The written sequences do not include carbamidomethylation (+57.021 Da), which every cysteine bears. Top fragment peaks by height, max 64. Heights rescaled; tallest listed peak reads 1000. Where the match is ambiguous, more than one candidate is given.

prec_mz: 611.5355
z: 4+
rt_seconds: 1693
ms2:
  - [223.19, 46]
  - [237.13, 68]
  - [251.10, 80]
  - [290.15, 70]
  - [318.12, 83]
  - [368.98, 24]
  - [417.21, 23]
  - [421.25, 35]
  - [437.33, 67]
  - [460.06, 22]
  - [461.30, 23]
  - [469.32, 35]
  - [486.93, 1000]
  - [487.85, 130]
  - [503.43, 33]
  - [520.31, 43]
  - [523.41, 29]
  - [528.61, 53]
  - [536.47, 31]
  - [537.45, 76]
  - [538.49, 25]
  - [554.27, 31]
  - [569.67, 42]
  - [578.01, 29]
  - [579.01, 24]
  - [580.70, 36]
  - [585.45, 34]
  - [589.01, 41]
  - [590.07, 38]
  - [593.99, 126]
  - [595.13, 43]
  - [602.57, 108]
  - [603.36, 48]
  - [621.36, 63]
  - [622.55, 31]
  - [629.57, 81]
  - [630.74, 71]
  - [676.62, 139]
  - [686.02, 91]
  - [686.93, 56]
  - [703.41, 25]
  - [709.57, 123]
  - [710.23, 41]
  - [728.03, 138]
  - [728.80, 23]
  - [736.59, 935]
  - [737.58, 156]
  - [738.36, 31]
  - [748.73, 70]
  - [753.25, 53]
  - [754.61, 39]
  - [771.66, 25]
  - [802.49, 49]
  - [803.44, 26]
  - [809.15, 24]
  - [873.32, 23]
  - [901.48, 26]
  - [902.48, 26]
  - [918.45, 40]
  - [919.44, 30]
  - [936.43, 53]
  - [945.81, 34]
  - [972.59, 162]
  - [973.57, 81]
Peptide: WMVHGTSHHLGLDVHDCSQAR
Reliability: 99%
Formula: C103H155N35O31S2
Calculated monoisotopic mass: 2442.1070 Da
Explained intensity: 59%
Backbone bonds with an ion: 10 of 20
Neutral mass: 2442.113 Da
Order not shown by the fragments: W1-M2, G5-H8, G11-D13, H15-D16, S18-R21
Peak labels: 461.30 -> y4; 621.36 -> y5; 873.32 -> y7; 972.59 -> y8; 486.93 -> y8^2; 629.57 -> y11^2; 686.02 -> y12^2; 754.61 -> y13^2; 676.62 -> y18^3; 709.57 -> y19^3; 318.12 -> b2; 417.21 -> b3; 554.27 -> b4; 936.43 -> b8; 593.99 -> b10^2; 602.57 -> b16-18^3; 736.59 -> b13^2 or y6; 973.57 -> y8 M+1

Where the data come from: Taxon: Cutibacterium granulosum DSM 20700. Protease for the digest: trypsin. Setup: Orbitrap Fusion Lumos, CID. MS2 resolution: low (0.5 m/z tolerance).